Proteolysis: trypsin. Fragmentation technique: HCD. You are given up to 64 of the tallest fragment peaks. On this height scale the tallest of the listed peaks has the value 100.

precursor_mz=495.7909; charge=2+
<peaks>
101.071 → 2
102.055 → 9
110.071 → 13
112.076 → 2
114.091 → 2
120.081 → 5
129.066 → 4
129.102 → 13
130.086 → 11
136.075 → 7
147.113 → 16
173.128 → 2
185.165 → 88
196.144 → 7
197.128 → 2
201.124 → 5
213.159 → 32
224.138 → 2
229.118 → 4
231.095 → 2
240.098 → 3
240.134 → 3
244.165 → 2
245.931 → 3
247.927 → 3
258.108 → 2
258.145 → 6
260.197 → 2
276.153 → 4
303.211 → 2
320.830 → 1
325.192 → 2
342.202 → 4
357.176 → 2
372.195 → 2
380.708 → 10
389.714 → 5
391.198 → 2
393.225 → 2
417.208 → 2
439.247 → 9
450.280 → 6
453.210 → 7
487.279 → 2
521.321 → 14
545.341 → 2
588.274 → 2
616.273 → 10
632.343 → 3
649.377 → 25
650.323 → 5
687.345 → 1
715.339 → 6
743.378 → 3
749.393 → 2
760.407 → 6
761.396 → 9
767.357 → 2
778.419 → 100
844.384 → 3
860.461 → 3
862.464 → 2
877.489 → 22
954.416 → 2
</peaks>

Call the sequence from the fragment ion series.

Precursor: m/z 495.7909; charge: 2+; neutral mass: 989.567 Da.

Reading the y ions from the C-terminus, with water plus a proton (19.018) as the start:
y1 147.113: +128.095 = K
y2 303.211: +156.098 = R
y3 450.280: +147.069 = F
y4 521.321: +71.041 = A
y5 649.377: +128.056 = Q
y6 778.419: +129.042 = E
y7 877.489: +99.070 = V
Between the last y ion and the whole peptide (MH+): 113.09 = L/I

b series | from N-terminus | start H+ (1.007):
b2 213.159: +212.152 = perhaps L/I + V (order unknown)
b3 342.202: +129.043 = E

Match: LVEQAFRK, calculated mass 989.566 Da. These steps cannot tell L from I.

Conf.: 99%
Assignments: immonium Q at 101.071 | immonium E at 102.055 | immonium F at 120.081 | y1-H2O at 129.102 | y1-NH3 at 130.086 | y1 at 147.113 | a2 at 185.165 | internal VE-CO at 201.124 | b2 at 213.159 | internal VE at 229.118 | internal EQ-H2O at 240.098 | internal EQ at 258.108 | y2 at 303.211 | y5(2+) at 325.192 | b3 at 342.202 | internal VEQ at 357.176 | y6-H2O(2+) at 380.708 | y6(2+) at 389.714 | y7(2+) at 439.247 | y3 at 450.280 | prec-NH3(2+) at 487.279 | y4 at 521.321 | y5 at 649.377 | y6-H2O at 760.407 | y6-NH3 at 761.396 | y6 at 778.419 | y7-NH3 at 860.461 | y7 at 877.489